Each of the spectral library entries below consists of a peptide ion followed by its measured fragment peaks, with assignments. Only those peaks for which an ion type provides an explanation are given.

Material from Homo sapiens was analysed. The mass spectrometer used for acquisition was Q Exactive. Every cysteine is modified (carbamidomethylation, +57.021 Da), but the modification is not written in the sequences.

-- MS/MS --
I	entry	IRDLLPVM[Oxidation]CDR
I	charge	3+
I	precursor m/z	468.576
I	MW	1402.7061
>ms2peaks
169.133;26 "internal PV-CO"
175.119;23 "y1"
197.128;11 "internal PV"
354.724;6 "b6++"
365.171;14 "y6-CH4SO++"
385.219;24 "b3"
397.170;33 "y6++"
450.176;18 "y3"
470.308;11 "a4"
498.303;58 "b4"
533.213;47 "y4-CH4SO"
583.392;29 "a5"
597.211;47 "y4"
611.387;100 "b5"
632.282;18 "y5-CH4SO"
696.278;14 "y5"
729.334;28 "y6-CH4SO"
793.331;19 "y6"
P(correct): 99%

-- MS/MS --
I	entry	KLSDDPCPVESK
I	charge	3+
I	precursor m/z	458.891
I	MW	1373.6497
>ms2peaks
102.055;16 "imm(E)"
129.102;100 "y1-H2O"
130.086;27 "y1-NH3"
133.043;74 "imm(C(cam))"
147.113;45 "y1"
234.145;33 "y2"
280.159;24 "y5++"
326.171;37 "internal PVE"
345.176;47 "y3-H2O"
363.187;35 "y3"
413.202;16 "internal PVES"
444.245;23 "b4"
462.255;19 "y4"
541.259;27 "b5-H2O"
656.320;20 "b6"
P(correct): 99%

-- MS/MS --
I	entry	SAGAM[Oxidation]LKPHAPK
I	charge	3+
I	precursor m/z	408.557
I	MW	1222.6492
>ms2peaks
86.097;18 "imm(L/I)"
101.071;5 "internal AG-CO"
110.072;14 "imm(H)"
129.066;4 "internal AG"
129.102;21 "y1-H2O"
131.082;100 "a2"
147.113;8 "y1"
159.076;30 "b2"
209.104;4 "internal HA"
216.098;4 "b3"
226.155;10 "y2-H2O"
235.120;7 "internal PH"
244.166;48 "y2"
276.101;14 "internal GAM[Oxidation]"
306.156;4 "internal PHA"
315.203;9 "y3"
437.267;4 "y8-CH4SO++"
469.269;8 "y8++"
501.298;26 "y10-CH4SO++"
504.787;4 "y9++"
533.297;36 "y10++"
536.819;5 "y11-CH4SO++"
549.314;19 "y5"
568.816;8 "y11++"
677.409;5 "y6"
790.488;4 "y7"
P(correct): 99%

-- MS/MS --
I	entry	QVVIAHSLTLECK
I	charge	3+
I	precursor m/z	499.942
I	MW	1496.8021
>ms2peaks
110.071;100 "imm(H)"
129.102;79 "y1-H2O"
130.086;28 "y1-NH3"
133.043;20 "imm(C(cam))"
147.112;48 "y1"
200.139;48 "a2"
209.103;31 "internal AH"
210.123;21 "b2-H2O"
211.108;16 "b2-NH3"
307.142;92 "y2"
315.690;23 "b6-H2O++"
359.204;24 "b7-H2O++"
418.173;19 "y3-H2O"
436.183;15 "y3"
457.267;21 "internal LTLE"
485.242;18 "y8-H2O++"
493.313;36 "b5-H2O"
493.936;27 "p-H2O+++"
494.249;48 "y8++"
520.761;19 "y9-H2O++"
529.768;35 "y9++"
549.268;21 "y4"
586.310;28 "y10++"
635.841;22 "y11++"
650.317;41 "y5"
763.400;21 "y6"
850.432;57 "y7"
P(correct): 99%